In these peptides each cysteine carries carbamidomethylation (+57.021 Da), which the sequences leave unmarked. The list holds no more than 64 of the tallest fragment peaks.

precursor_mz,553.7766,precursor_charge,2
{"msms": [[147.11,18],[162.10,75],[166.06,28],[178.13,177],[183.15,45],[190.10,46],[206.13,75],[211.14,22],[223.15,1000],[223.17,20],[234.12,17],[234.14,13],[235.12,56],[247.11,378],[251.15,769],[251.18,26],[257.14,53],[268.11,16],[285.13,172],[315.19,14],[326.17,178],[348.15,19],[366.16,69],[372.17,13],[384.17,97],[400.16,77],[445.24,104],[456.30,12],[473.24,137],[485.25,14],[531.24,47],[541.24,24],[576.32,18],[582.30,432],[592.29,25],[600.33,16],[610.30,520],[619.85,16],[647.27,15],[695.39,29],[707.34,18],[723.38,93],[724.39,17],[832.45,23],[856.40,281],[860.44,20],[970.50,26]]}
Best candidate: HLPLDFHPM (very high)
Modified residues: none
Elemental formula: C52H75N13O12S
Calculated monoisotopic mass: 1105.5379 Da
Mass error: +0.7 ppm
Share of listed intensity explained: 76%
Bonds covered: 5 of 8
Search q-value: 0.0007
Neutral mass: 1105.539 Da
Termini: one end was not made by the enzyme
Order not shown by the fragments: P3-D5, P8-M9
Fragment assignments: 183.15 int(LP-CO); 211.14 int(LP); 223.15 a2; 235.12 int(HP); 247.11 y2; 251.15 b2; 257.14 int(FH-CO); 285.13 int(FH); 326.17 int(PLD); 366.16 y3-H2O; 384.17 y3; 400.16 int(DFH); 473.24 int(PLDF); 485.25 y8++; 531.24 y4; 576.32 b5; 610.30 int(PLDFH); 695.39 a6; 723.38 b6; 832.45 a7; 856.40 y7; 860.44 b7

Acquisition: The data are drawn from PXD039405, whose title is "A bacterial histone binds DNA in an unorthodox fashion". Sample details: organism: Bdellovibrio bacteriovorus; material: cells; extract: whole cell extract; method: Q Exactive, HCD, 120 min gradient. The protease used was trypsin. Note that fragmentation was by HCD.